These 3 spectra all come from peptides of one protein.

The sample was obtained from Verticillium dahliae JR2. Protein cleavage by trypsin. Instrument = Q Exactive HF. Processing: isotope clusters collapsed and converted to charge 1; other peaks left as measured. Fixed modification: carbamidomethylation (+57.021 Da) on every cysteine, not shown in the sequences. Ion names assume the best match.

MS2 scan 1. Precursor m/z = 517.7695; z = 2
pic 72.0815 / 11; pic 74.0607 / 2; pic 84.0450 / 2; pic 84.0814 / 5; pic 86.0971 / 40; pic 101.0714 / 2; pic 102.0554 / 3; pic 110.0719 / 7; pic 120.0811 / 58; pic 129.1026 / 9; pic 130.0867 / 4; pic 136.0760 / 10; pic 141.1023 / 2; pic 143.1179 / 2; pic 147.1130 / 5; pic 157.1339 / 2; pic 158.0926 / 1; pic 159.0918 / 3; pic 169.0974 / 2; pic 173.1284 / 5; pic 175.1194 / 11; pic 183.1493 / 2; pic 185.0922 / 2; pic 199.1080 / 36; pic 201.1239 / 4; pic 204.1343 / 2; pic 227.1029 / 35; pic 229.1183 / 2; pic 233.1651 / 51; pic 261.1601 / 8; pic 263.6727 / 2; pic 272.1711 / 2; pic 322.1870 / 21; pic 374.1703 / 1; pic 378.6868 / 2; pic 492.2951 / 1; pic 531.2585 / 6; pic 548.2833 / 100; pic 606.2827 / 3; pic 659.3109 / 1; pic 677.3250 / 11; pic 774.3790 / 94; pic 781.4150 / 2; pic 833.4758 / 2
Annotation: 84.0450 Imm-E-18; 86.0971 Imm-L/I; 102.0554 Imm-E; 120.0811 Imm-F; 158.0926 y1-17; 175.1194 y1; 199.1080 internal-PE-28; 227.1029 internal-PE; 233.1651 a2; 261.1601 b2; 322.1870 y2; 374.1703 internal-PEF; 378.6868 y6-18^2+; 531.2585 y4-17; 548.2833 y4; 659.3109 y5-18; 677.3250 y5; 774.3790 y6
Best hit: FLPEPEFR, very strong

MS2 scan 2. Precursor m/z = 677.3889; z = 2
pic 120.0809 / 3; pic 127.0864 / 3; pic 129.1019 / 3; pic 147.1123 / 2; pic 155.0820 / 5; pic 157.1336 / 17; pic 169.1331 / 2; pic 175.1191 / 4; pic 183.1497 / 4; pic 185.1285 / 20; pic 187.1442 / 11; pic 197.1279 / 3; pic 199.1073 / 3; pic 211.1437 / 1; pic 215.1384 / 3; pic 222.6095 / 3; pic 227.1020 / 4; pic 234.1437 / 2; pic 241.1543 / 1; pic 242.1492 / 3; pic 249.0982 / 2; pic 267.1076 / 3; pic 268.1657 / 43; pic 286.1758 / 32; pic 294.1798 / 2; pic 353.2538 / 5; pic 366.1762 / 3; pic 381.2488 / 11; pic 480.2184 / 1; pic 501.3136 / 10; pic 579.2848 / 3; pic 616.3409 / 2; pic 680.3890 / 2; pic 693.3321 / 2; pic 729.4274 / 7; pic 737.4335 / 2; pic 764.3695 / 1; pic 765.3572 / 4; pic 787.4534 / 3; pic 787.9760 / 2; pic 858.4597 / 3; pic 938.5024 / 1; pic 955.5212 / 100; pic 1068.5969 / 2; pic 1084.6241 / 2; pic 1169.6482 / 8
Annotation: 157.1336 a2; 175.1191 y1; 183.1497 internal-IP-28; 185.1285 b2; 187.1442 internal-IT-28; 197.1279 internal-IT-18; 199.1073 internal-PE-28; 211.1437 internal-IP; 215.1384 internal-IT; 227.1020 internal-PE; 268.1657 b3-18; 286.1758 b3; 381.2488 b4-18; 501.3136 y4; 616.3409 y5; 729.4274 y6; 858.4597 y7; 938.5024 y8-17; 955.5212 y8; 1068.5969 y9; 1169.6482 y10
Best hit: AITIPELDNLVR, very strong

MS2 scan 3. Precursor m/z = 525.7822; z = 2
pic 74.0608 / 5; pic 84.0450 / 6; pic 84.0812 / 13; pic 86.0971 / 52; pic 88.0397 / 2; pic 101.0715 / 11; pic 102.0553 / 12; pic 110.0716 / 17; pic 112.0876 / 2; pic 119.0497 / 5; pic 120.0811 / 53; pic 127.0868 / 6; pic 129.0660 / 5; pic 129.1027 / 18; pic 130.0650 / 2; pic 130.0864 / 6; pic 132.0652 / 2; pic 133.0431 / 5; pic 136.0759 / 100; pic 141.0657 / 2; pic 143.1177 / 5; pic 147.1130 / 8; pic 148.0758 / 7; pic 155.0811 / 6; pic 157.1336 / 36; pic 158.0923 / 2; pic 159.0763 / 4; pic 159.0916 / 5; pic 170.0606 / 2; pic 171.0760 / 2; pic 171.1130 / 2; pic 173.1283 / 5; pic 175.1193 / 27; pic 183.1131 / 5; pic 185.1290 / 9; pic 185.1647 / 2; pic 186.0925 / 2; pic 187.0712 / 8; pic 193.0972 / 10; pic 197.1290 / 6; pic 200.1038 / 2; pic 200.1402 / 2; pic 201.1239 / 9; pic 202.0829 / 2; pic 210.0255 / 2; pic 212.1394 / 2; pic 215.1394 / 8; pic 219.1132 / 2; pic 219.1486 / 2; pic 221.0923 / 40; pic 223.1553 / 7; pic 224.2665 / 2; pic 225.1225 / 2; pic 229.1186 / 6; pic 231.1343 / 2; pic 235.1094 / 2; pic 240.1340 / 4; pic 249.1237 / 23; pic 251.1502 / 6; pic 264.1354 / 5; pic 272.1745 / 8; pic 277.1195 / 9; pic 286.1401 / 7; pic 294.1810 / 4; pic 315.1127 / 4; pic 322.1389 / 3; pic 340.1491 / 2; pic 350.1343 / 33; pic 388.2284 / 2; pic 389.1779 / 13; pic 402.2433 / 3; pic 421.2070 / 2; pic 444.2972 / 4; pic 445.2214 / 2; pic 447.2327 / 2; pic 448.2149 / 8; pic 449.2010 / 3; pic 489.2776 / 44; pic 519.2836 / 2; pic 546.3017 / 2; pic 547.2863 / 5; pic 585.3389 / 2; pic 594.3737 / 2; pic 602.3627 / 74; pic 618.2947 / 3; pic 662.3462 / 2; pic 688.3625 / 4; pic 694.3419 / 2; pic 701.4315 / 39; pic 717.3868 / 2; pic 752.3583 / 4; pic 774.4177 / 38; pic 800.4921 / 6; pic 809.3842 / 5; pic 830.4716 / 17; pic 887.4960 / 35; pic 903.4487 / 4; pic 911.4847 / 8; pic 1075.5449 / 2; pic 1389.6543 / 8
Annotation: 84.0450 Imm-E-18; 86.0971 Imm-L/I; 102.0553 Imm-E; 112.0876 Imm-R-17; 136.0759 Imm-Y; 158.0923 y1-17; 159.0763 internal-GE-28; 173.1283 internal-LS-28; 175.1193 y1; 183.1131 internal-LS-18; 187.0712 internal-GE; 193.0972 a2; 201.1239 internal-LS; 202.0829 internal-SN; 221.0923 b2; 229.1186 internal-EV; 286.1401 internal-GEV; 322.1389 a3; 350.1343 b3; 402.2433 y3; 421.2070 a4; 449.2010 b4; 489.2776 y4; 585.3389 y5-17; 602.3627 y5; 701.4315 y6; 830.4716 y7; 887.4960 y8
Best hit: YGEVLSNLR, very strong

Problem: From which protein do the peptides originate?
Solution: Importin N-terminal domain-containing protein (BJF96_g6232, A0A444RYN2).

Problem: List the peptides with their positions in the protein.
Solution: AITIPELDNLVR (2-13), FLPEPEFR (234-241), YGEVLSNLR (408-416).

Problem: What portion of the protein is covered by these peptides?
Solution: That is 29 of 1078 residues, so 3%.